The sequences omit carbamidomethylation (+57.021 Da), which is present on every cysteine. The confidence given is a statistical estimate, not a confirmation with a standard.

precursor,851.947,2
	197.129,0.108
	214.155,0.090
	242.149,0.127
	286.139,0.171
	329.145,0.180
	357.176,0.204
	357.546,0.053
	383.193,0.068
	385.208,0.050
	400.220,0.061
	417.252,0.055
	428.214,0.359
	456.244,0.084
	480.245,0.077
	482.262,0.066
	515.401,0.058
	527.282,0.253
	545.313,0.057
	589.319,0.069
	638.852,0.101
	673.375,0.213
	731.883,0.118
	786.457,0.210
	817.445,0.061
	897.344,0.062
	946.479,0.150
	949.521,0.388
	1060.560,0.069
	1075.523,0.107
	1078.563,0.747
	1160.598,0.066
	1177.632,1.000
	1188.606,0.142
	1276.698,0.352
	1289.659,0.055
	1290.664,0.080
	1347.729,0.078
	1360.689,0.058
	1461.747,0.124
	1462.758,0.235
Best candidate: QLTATLEEALTDLER, probability 99%
Modified residues: none | Chemical formula: C72H123N19O28 | Theoretical neutral mass: 1701.8785 Da | Bonds covered: 8 of 14 | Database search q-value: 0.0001 | Precursor neutral mass: 1701.879 Da | Order not fixed by the main ion series: Q1-L2, A9-D12, L13-R15
Explained peaks:
- 214.155: a2
- 242.149: b2
- 400.220: y3-NH3
- 417.252: y3
- 817.445: y7
- 946.479: y8
- 1075.523: y9
- 1188.606: y10
- 1289.659: y11
- 1290.664: y11 isotope
- 1360.689: y12
- 1461.747: y13

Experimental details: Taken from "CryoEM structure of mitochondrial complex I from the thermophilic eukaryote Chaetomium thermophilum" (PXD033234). Biological source: Thermochaetoides thermophila. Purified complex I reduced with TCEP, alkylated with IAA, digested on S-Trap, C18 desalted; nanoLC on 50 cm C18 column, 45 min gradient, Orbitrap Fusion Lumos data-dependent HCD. Recorded for this sample: material: purified mitochondrial complex I. Digestion: trypsin. Which instrument and fragmentation? Orbitrap Fusion Lumos and HCD.